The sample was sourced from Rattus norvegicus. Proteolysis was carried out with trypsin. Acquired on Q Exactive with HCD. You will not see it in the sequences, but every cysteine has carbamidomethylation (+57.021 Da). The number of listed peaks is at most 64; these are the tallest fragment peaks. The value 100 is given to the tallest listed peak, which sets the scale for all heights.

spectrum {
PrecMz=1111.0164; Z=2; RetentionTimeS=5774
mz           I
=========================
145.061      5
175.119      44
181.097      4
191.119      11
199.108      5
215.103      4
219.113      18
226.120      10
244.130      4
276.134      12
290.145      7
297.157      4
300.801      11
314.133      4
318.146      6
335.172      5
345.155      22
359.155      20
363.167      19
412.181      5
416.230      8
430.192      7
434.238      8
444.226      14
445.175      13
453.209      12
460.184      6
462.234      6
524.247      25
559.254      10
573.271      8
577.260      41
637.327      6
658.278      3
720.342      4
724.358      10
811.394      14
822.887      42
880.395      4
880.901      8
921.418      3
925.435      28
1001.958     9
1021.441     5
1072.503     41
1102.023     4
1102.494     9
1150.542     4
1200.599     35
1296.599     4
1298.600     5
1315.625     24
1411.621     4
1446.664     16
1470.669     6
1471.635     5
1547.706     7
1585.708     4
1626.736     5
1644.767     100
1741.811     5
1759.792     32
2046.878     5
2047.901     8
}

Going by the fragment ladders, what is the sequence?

For the precursor at m/z 1111.0164 in charge state 2+, the neutral mass is 2220.018 Da.

y ladder, starting at 19.018 for water plus a proton, read from the C-terminus:
y1 175.119: +156.101 = R
y2 290.145: +115.026 = D
y3 453.209: +163.064 = Y
y4 524.247: +71.038 = A
y5 637.327: +113.080 = L/I
y6 724.358: +87.031 = S
y7 811.394: +87.036 = S
y8 925.435: +114.041 = N
y9 1072.503: +147.068 = F
y10 1200.599: +128.096 = K
y11 1315.625: +115.026 = D
y12 1446.664: +131.039 = M
y13 1547.706: +101.042 = T
y14 1644.767: +97.061 = P
y15 1759.792: +115.025 = D
What remains between the final y ion and the whole peptide (MH+)? 461.23 = a gap, not read here

From a start of one proton (1.007), the b ions read from the N-terminal end:
b2 219.113: +218.106 = possibly A + F
b3 276.134: +57.021 = G
b4 363.167: +87.033 = S
b5 462.234: +99.067 = V
b6 577.260: +115.026 = D
b? 1296.599: +719.339 = a gap, not read here

These singly charged ions give only part of the sequence: <218.106>GSVDPTMDKFNSSLAYDR. L stands for leucine or isoleucine, which have the same mass.

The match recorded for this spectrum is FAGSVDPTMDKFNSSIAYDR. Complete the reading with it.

FA weighs 218.106, for the gap of 218.106.
Total: 2220.016 Da calculated, 2220.018 Da from the precursor.

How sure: confident
Ions assigned: 145.061: int. GS | 175.119: y1 | 181.097: int. PT-H2O | 191.119: a2 | 199.108: int. PT | 215.103: int. VD | 219.113: b2 | 244.130: int. DK | 276.134: b3 | 290.145: y2 | 314.133: int. DPT | 335.172: a4 | 345.155: b4-H2O | 359.155: int. GSVD | 363.167: b4 | 434.238: a5 | 444.226: b5-H2O | 445.175: int. DPTM | 453.209: y3 | 462.234: b5 | 524.247: y4 | 559.254: b6-H2O | 573.271: int. PTMDK | 577.260: b6 | 637.327: y5 | 720.342: int. PTMDKF | 724.358: y6 | 811.394: y7 | 822.887: y14++ | 880.395: y15++ | 880.901: y15++ iso1 | 921.418: y16-NH3++ | 925.435: y8 | 1001.958: y18++ | 1072.503: y9 | 1102.494: precursor-NH3++ | 1200.599: y10 | 1296.599: b12 | 1298.600: y11-NH3 | 1315.625: y11 | 1446.664: y12 | 1547.706: y13 | 1644.767: y14 | 1759.792: y15